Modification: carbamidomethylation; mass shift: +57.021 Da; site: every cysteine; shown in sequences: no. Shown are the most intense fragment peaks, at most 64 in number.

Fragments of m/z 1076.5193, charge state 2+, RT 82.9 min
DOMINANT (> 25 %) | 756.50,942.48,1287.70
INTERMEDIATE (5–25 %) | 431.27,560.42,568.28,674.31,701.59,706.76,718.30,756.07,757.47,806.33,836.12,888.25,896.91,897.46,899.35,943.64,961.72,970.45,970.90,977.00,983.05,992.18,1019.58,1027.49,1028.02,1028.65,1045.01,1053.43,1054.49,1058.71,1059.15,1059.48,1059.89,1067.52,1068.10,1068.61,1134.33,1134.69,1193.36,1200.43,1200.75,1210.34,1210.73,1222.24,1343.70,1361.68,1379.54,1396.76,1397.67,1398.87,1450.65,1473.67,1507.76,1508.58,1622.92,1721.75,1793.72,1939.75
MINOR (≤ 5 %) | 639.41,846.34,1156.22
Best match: VIFNGNGYSEEWPVEAGKR (prob. 99%)
Elemental formula: C97H142N26O30
Monoisotopic mass: 2151.0385 Da
Precursor error: -6.7 ppm
Bonds covered: 10 of 18
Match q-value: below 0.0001
Species: Prymnesium parvum
Order not shown by the fragments: V1-I2, N4-N6, P13-V14, A16-R19
Ion assignments:
mz,ion
756.50,y(7)
942.48,y(8)
1287.70,y(11)
757.47,y(7) iso1
1507.76,y(13)
431.27,y(4)
943.64,y(8) iso1
970.45,y(17)(2+)
560.42,y(5)
1379.54,b(12)-NH3
1200.75,y(10)
1721.75,b(15)
1067.52,parent-H2O(2+)
1054.49,y(9)-NH3
1939.75,y(17)
1210.73,b(11)
1396.76,b(12)
896.91,y(16)(2+)
1508.58,y(13) iso1
674.31,a(7)
1450.65,y(12)

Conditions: This sample is of Prymnesium parvum origin. Conditions of this sample: strain: 12B1; material: lyophilized cell pellet; extract: tryptic peptides (urea/SDS lysate). The proteins had been digested by trypsin. Measured on Orbitrap Fusion (CID). Low-resolution MS/MS; allow 0.5 m/z on fragment masses.